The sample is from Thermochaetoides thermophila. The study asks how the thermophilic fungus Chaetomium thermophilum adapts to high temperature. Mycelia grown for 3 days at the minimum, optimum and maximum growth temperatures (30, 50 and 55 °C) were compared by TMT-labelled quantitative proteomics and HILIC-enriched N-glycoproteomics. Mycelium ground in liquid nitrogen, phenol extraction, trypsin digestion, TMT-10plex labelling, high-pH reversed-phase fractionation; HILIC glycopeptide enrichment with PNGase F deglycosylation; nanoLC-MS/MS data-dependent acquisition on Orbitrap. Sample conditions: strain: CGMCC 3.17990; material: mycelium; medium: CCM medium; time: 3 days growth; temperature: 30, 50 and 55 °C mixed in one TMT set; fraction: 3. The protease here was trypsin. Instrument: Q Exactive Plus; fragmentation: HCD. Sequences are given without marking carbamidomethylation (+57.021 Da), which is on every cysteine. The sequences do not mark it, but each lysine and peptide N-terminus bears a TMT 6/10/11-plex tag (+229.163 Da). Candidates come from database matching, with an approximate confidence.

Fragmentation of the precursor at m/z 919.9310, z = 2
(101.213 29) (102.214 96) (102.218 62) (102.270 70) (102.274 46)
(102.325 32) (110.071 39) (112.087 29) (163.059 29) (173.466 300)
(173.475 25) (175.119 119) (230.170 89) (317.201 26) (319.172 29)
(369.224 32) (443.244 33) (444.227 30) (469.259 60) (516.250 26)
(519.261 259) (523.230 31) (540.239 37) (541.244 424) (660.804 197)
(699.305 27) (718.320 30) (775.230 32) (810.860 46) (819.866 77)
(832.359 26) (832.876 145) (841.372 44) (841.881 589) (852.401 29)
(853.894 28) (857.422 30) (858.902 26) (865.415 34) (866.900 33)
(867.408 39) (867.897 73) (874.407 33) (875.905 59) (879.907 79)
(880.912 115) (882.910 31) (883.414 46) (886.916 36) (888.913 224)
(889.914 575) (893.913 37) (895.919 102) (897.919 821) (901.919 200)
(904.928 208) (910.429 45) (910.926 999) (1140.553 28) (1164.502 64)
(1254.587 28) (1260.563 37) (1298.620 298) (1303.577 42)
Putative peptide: SSDGTVSTTGTTSSSGR, carrying a sodium ion in place of a proton (+21.982 Da) at an undetermined site
Confidence in the match: uncertain
Marked peaks: 910.93 parent-H2O 2+; 541.24 b(3); 1298.62 y(14); 175.12 y(1); 230.17 tag ion; 867.41 b(7)-H2O; 523.23 b(3)-H2O; 718.32 y(15) 2+; 319.17 y(3); 112.09 imm R-NH3; 1140.55 y(12); 699.31 b(5); 317.20 b(1)